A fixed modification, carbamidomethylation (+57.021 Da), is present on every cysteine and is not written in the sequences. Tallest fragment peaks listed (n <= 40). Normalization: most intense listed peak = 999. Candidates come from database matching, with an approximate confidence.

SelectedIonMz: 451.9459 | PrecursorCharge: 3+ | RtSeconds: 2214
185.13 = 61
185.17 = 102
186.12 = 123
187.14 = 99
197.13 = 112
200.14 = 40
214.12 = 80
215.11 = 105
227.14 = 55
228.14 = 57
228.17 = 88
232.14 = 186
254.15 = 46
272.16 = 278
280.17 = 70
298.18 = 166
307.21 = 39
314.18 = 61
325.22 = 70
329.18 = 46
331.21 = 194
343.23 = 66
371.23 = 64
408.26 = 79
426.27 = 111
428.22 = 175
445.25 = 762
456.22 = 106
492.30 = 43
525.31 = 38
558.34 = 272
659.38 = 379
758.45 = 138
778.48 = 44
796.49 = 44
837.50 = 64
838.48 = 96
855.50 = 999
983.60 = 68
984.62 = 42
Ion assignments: y8 at 855.50 | y4 at 445.25 | y6 at 659.38 | b3 at 272.16 | y5 at 558.34 | y3 at 331.21 | y2 at 232.14 | internal PVT at 298.18 | y7 at 758.45 | internal NV-CO at 186.12 | internal PV at 197.13 | internal KPVT at 426.27 | y2-NH3 at 215.11 | y8-NH3 at 838.48 | internal VK at 228.17 | internal NV at 214.12 | internal PVT-H2O at 280.17 | internal VKP at 325.22 | y9 at 983.60 | a4 at 343.23 | b4 at 371.23 | y8-H2O at 837.50 | y3-NH3 at 314.18 | internal AL at 185.13 | internal IN at 228.14 | internal TIN at 329.18 | b3-H2O at 254.15 | b8-H2O at 778.48 | b8 at 796.49 | y9(2+) at 492.30 | internal IN-CO at 200.14
Likeliest peptide: SALVKPVTINVGR
Reliability: firm
Modified residues: none
Molecular formula: C60H108N18O17
Calculated mass: 1352.8140 Da
Intensity explained: 87%
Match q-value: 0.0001
From protein: Probable ATP-dependent RNA helicase DDX41 (DDX41, Q9UJV9)
Residues: 388-400
Organism: Homo sapiens
Neutral mass: 1352.816 Da
Order not shown by the fragments: S1-L3, G12-R13

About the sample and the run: Origin (species): Homo sapiens. The study asks which proteins bind the ADAM17 cofactor iRhom2 when oncogenic KRAS signalling is active. HA-tagged iRhom2, or empty vector as a bait control, was pulled down with anti-HA beads from HEK293T cells co-expressing GFP or KRAS G12V, in three independent experiments. The enzyme used for digestion was trypsin. Acquisition details: instrument Q Exactive, fragmentation HCD.